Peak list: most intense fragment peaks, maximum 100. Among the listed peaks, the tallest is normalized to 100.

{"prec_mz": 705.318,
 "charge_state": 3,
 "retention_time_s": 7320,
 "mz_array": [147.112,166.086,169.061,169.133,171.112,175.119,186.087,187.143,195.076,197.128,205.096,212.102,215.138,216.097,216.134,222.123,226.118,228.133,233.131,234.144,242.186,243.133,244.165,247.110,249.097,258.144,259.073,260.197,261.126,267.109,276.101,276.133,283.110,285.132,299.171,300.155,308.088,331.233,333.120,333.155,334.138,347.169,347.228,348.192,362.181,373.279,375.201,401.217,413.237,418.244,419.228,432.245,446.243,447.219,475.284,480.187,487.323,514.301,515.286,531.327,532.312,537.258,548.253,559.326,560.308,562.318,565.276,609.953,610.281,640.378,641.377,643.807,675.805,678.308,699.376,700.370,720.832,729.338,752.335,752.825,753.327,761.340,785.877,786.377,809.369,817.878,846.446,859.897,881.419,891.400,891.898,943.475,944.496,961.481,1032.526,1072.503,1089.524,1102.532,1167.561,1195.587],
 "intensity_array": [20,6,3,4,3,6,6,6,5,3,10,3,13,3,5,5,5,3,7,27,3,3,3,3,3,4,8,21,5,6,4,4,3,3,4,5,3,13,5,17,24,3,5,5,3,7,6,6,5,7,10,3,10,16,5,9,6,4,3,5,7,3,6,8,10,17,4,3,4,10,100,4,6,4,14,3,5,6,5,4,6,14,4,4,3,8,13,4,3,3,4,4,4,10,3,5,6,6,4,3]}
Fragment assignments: y1 = 147.11, b2 = 205.10, y2-H2O = 216.13, y2 = 234.14, internal-GQM(ox) = 333.12, b3 = 333.16, y3 = 347.23, y4 = 475.28, b4 = 480.19, y5 = 562.32, y11-CH4SO++ = 643.81, y11++ = 675.81, y6 = 699.38, y13-CH4SO++ = 729.34, y13-H2O++ = 752.34, y13-NH3++ = 752.83, y13-NH3++ iso1 = 753.33, y13++ = 761.34, y14-CH4SO++ = 785.88, y14-CH4SO++ iso1 = 786.38, y14-NH3++ = 809.37, y14++ = 817.88, y7 = 846.45, y15++ = 891.40, y15++ iso1 = 891.90, y9-NH3 = 1072.50, y9 = 1089.52
Matches:
* FGQM(ox)LGNNM(ox)QDFHSQISK - 99%
Modified residues: oxidation on M4 and oxidation on M9
Chemical formula: C89H136N26O30S2
Calculated mass: 2112.9357 Da
Share of listed intensity explained: 31%
Bonds covered: 13 of 17
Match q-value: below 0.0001
Protein match: Cytoplasmic dynein 1 heavy chain 1 (dync1h1, Q2LEK1)
Position in protein: 1130-1147
Taxon: Danio rerio
Measured neutral mass: 2112.932 Da
Order not fixed by the main ion series: F1-G2, G6-N7, N8-M9, Q10-D11

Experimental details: Sampled organism(s): Danio rerio. Conditions of this sample: material: whole brain homogenate. Protease: trypsin. The spectra were recorded on Q Exactive.